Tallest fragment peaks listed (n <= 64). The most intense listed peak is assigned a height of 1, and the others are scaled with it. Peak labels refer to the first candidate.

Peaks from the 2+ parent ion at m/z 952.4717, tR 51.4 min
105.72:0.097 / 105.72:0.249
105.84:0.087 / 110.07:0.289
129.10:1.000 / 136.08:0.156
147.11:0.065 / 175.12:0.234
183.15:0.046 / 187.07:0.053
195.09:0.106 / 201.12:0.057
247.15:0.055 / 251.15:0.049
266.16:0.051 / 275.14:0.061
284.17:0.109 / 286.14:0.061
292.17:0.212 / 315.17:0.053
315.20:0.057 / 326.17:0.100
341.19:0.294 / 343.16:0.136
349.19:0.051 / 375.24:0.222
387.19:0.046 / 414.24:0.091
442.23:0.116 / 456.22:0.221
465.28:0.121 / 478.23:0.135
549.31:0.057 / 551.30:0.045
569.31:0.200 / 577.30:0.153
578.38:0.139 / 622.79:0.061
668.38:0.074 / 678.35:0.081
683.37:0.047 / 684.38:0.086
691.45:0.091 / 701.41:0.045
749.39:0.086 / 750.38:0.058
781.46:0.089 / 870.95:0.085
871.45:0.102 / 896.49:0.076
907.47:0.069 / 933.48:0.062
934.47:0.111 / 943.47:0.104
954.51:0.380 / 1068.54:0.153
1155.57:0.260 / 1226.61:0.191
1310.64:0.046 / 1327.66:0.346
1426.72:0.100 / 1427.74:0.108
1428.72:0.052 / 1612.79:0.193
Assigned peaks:
ion	m/z
y(1)	147.11
y(2)	284.17
y(3)	341.19
y(4)	456.22
y(5)	569.31
y(6)	668.38
y(7)	781.46
y(8)	896.49
y(10)	1068.54
y(11)	1155.57
y(12)	1226.61
y(13)	1327.66
y(14)	1426.72
y(16)	1612.79
y(17)^2+	870.95
b(2)	292.17
b(3)	349.19
b(4)	478.23
b(5)	577.30
b(6)	678.35
b(7)	749.39
y(1)-18	129.10
y(2)-18	266.16
y(5)-18	551.30
b(2)-17	275.14
precursor-18^2+	943.47
internal GE	187.07
internal GH	195.09
internal VT	201.12
internal GEV	286.14
internal KGE	315.17
internal GEVT	387.19
internal KGEV	414.24
imm. H	110.07
imm. Y	136.08
y(17)^2+ 13C	871.45
Proposed peptide: YKGEVTASGDDLVIDGHK (90%)
Explained intensity: 65%; Bond coverage: 16 of 17; From protein: Glyceraldehyde-3-phosphate dehydrogenase (TDH3, Q5ADM7); Residues: 55-72; Stretches of unproven order: G9-D10

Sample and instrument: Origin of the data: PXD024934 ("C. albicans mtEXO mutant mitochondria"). This one is from Candida albicans. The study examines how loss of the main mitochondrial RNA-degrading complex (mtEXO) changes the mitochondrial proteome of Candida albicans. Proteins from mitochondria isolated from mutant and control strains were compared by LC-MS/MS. Sample details: material: isolated mitochondria; extract: FASP trypsin digest. Protein digestion was performed with trypsin. MS2 spectra: HCD, acquired on LTQ Orbitrap Elite.